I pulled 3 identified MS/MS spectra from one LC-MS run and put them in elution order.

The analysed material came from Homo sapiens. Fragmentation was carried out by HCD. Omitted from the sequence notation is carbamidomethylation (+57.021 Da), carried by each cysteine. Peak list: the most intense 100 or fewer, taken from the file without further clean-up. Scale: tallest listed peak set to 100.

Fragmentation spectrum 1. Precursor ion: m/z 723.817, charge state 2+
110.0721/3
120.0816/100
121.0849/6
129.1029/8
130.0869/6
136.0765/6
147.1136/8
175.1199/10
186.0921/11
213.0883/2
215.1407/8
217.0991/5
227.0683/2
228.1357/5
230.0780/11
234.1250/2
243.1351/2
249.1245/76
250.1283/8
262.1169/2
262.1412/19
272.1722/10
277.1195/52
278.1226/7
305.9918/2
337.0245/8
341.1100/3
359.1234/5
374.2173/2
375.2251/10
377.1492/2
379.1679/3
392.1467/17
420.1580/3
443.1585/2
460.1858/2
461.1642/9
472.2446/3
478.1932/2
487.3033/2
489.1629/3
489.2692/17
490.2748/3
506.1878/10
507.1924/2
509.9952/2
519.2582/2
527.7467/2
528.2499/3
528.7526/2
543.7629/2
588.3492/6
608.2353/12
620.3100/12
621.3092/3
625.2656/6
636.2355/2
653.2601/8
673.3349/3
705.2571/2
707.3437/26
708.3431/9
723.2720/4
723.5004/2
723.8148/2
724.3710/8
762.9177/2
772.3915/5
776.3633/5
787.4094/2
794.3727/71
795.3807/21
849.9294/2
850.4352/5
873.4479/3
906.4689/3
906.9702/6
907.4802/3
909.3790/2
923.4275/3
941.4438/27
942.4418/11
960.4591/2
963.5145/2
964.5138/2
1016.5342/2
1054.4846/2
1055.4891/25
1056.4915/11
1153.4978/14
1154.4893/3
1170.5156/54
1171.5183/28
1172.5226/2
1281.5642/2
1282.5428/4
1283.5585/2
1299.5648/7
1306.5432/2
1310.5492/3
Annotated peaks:
120.08,Imm-F
249.12,a2
794.37,y7
1170.52,y10
277.12,b2
1171.52,y10 13C
941.44,y8
707.34,y6
1055.49,y9
795.38,y7 13C
262.14,y2
489.27,y4
392.15,b3
1153.50,y10-NH3
620.31,y5
1056.49,y9 13C
942.44,y8 13C
230.08,internal DN
506.19,b4
375.23,y3
708.34,y6 13C
653.26,b5
129.10,y1-H2O
147.11,y1
250.13,a2 13C
1299.56,y11
278.12,b2 13C
625.27,a5
121.08,Imm-F 13C
130.09,y1-NH3
776.36,y7-H2O
359.12,internal EDN
228.14,internal NL
1282.54,y11-NH3
341.11,internal EDN-H2O
489.16,b4-NH3
528.25,y9++
472.24,y4-NH3
923.43,y8-H2O
621.31,y5 13C
420.16,internal SSMN
490.27,y4 13C
507.19,b4 13C
377.15,internal DNF
478.19,a4
1172.52,y10 13C2
636.24,b5-NH3
723.81,precursor++
528.75,y9++ 13C
Top hit: FEDNFSSMNLDK
Confidence in the match: confident, 99%
Other candidates: none
Mods: none | Matched intensity: 79% | Bonds covered: 11 of 11 | Protein: Inositol polyphosphate 5-phosphatase OCRL (OCRL, Q01968) | Neutral mass: 1445.619 Da

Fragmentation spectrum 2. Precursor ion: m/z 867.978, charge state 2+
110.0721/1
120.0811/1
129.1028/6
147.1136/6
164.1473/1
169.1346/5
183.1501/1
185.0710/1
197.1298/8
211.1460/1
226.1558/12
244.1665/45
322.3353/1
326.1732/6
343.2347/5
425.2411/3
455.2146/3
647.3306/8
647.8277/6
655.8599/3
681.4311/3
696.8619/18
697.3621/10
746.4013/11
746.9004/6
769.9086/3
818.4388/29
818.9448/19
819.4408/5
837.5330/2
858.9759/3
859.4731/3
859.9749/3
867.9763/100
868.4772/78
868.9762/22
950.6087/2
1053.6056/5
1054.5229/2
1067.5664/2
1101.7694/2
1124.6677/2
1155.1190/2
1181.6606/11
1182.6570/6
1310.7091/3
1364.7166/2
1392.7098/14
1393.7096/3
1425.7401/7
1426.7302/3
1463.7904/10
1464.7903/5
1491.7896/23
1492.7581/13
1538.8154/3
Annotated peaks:
867.98,precursor++
868.48,precursor++ 13C
244.17,y2
818.44,y15++
1491.79,b14
868.98,precursor++ 13C2
818.94,y15++ 13C
696.86,b13++
1392.71,b13
226.16,y2-H2O
1181.66,y11
746.40,b14++
697.36,b13++ 13C
1463.79,a14
197.13,b2
1425.74,y13
326.17,internal PLD
147.11,y1
1182.66,y11 13C
129.10,y1-H2O
746.90,b14++ 13C
343.23,y3
1464.79,a14 13C
819.44,y15++ 13C2
169.13,a2
1053.61,y9
1538.82,y14
1393.71,b13 13C
769.91,y14++
858.98,precursor-H2O++
1310.71,y12
425.24,b4
455.21,internal PLDE
859.47,precursor-H2O++ 13C
681.43,y6
655.86,y12++
859.97,precursor-H2O++ 13C2
1364.72,a13
1054.52,b10
837.53,y7
183.15,internal PL-CO
211.15,internal PL
Top hit: VPLDEGASERPLQVPK
Confidence in the match: confident, 99%
Other candidates: none
Mods: none | Matched intensity: 92% | Bonds covered: 11 of 15 | Protein: Inositol polyphosphate 5-phosphatase OCRL (OCRL, Q01968) | Neutral mass: 1733.941 Da

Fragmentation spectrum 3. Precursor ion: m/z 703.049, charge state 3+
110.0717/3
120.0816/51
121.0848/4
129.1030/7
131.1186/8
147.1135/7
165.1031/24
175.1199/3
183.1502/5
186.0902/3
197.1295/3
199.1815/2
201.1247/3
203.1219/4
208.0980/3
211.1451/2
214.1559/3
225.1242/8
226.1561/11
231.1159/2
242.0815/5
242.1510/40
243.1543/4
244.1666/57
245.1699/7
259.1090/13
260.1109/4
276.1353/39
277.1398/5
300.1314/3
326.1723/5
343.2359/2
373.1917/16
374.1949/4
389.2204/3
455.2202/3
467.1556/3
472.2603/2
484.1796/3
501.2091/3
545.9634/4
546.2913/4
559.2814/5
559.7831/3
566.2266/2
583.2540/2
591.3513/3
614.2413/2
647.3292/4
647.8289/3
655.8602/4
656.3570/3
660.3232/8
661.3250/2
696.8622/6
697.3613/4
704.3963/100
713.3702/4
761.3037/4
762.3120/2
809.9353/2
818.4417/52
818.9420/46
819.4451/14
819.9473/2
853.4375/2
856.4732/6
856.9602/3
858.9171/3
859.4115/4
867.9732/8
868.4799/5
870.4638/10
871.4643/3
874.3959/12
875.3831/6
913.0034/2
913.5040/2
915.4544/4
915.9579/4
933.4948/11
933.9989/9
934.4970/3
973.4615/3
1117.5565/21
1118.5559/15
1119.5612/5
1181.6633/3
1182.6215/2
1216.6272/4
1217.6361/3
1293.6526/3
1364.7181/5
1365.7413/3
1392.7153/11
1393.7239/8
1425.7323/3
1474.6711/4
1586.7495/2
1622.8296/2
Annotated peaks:
244.17,y2
818.44,y15++
818.94,y15++ 13C
242.15,b2
373.19,b3
819.45,y15++ 13C2
226.16,y2-H2O
933.49,y17++
934.00,y17++ 13C
867.97,y16++
225.12,b2-NH3
129.10,y1-H2O
147.11,y1
245.17,y2 13C
326.17,internal PLD
868.48,y16++ 13C
243.15,b2 13C
655.86,y12++
374.19,b3 13C
713.37,y13++
656.36,y12++ 13C
934.50,y17++ 13C2
1425.73,y13
1181.66,y11
214.16,a2
472.26,b4
809.94,y15-NH3++
343.24,y3
819.95,y15++ 13C3
Top hit: LQMVPLDEGASERPLQVPK
Confidence in the match: confident, 99%
Other candidates: none
Mods: none | Matched intensity: 40% | Bonds covered: 9 of 18 | Protein: Inositol polyphosphate 5-phosphatase OCRL (OCRL, Q01968) | Neutral mass: 2106.125 Da